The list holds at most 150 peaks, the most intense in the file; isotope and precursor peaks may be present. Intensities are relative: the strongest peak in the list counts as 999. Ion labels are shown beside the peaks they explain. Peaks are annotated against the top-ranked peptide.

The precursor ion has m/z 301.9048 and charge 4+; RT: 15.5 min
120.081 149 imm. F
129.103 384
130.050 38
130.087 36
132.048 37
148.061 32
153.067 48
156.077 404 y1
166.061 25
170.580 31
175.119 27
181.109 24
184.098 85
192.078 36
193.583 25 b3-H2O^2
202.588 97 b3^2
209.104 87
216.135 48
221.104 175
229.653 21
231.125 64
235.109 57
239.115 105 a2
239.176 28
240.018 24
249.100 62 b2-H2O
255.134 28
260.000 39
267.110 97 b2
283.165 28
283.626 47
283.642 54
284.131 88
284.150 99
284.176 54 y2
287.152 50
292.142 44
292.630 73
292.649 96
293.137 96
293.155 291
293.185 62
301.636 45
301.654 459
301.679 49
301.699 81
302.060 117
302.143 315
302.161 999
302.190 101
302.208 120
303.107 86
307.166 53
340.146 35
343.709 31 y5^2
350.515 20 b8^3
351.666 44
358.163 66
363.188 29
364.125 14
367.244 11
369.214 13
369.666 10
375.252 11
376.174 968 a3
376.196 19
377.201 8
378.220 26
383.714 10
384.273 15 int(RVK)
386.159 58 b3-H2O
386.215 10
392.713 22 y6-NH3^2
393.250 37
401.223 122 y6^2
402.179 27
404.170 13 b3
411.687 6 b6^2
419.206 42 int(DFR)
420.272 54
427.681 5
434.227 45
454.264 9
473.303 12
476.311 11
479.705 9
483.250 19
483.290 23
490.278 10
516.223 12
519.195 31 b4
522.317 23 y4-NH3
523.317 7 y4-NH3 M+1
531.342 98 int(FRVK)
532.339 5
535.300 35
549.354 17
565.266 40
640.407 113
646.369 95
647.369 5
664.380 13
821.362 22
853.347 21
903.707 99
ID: HEHDFRVKH (confident)
Modifications: none
Formula: C53H77N19O14
Calculated monoisotopic mass: 1203.5897 Da
Intensity explained: 29%
Bond coverage: 6 of 8
Protein: Exocyst complex component 7 (EXOC7, Q9UPT5)
Observed mass: 1203.590 Da

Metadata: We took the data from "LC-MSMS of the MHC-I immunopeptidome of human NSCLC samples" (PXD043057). Derived from Homo sapiens. Experimental condition: material: lung tumor tissue; clinical group: non-small cell lung carcinoma; extract: MHC class I immunoprecipitation (W6/32), eluted peptides. Keep in mind that nobody digested this sample with a protease before measuring it. Acquired on orbitrap.